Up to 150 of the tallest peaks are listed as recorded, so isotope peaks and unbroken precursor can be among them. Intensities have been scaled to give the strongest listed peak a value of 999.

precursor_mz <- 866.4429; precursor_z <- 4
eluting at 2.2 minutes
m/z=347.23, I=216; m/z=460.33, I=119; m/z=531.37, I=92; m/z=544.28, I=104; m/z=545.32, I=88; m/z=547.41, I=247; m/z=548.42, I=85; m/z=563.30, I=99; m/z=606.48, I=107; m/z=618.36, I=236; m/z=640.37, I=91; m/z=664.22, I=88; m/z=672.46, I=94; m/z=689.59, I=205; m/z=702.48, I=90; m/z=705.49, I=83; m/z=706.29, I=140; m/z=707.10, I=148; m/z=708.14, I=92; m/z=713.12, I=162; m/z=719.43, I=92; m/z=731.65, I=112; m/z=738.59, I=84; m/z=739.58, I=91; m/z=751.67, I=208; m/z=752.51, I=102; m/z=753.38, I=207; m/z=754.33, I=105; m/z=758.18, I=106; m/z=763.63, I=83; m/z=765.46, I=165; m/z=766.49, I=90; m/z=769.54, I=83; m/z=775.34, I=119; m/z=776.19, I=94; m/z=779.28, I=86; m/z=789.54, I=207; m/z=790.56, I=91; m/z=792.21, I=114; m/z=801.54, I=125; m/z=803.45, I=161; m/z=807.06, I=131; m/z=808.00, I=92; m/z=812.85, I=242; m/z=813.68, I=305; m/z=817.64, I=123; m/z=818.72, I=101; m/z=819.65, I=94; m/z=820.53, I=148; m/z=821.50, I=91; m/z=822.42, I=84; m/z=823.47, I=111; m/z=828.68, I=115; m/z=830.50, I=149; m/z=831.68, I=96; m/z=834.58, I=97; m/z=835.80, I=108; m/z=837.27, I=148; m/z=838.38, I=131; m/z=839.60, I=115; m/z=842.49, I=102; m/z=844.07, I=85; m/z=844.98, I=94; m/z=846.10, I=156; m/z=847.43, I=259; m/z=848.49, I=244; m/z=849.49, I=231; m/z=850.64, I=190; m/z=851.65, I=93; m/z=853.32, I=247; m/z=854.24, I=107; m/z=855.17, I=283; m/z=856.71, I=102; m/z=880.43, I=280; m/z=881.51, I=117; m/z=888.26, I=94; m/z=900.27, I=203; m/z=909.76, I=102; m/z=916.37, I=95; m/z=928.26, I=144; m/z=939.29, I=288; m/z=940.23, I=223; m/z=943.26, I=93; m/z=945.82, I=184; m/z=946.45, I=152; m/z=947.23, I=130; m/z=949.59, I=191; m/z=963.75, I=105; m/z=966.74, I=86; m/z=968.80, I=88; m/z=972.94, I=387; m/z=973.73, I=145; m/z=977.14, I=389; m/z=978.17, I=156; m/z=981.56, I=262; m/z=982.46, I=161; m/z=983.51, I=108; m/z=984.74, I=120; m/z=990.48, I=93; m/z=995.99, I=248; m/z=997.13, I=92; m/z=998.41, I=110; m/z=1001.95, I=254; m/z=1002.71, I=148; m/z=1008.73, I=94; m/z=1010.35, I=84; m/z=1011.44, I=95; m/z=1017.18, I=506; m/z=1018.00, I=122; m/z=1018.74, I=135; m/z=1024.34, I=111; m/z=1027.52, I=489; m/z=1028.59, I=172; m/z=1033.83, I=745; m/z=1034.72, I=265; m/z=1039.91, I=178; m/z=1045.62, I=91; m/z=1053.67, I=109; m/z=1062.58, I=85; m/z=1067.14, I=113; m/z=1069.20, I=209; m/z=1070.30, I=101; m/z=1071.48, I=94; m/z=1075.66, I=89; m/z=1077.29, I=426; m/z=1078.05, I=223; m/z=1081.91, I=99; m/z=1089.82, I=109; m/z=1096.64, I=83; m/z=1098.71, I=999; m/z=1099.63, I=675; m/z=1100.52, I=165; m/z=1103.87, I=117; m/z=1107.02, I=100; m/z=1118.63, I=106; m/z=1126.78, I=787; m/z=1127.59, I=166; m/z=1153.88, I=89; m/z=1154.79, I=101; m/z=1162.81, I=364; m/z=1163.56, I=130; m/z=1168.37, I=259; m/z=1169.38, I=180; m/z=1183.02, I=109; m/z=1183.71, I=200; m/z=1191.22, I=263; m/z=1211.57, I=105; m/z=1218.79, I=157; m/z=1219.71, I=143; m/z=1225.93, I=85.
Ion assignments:
y3: 347.23
y4: 460.33
y5: 547.41
y6: 618.36
y7: 765.46
y8: 880.43
y9: 1027.52
y10: 1098.71
b15++: 855.17
b17++: 977.14
b18++: 1033.83
b19++: 1069.20
b20++: 1126.78
b22++: 1218.79
b26+++: 972.94
b29+++: 1077.29
y11 or y22++: 1211.57
y5 13C: 548.42
y7 13C: 766.49
y8 13C: 881.51
y9 13C: 1028.59
y10 13C: 1099.63
Candidates:
- VDDHTVQFVLTRPEAPFLADLAM(+15.99)DFASILSK | firm, 99%
Mods: oxidation on M23
Chemical formula: C157H244N38O48S
Error: -3.3 ppm
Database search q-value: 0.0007
Observed mass: 3461.742 Da
Residues the ladder does not order: V1-A15, P16-F17, S30-K31

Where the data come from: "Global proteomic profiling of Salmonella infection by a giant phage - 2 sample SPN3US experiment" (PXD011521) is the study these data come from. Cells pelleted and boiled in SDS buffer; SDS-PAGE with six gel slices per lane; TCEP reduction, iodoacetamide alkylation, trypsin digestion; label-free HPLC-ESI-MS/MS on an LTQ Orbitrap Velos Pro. Proteins were proteolysed with trypsin. For these measurements the instrument was LTQ Orbitrap Velos. Fragments were measured at unit resolution, so match them within 0.5 m/z.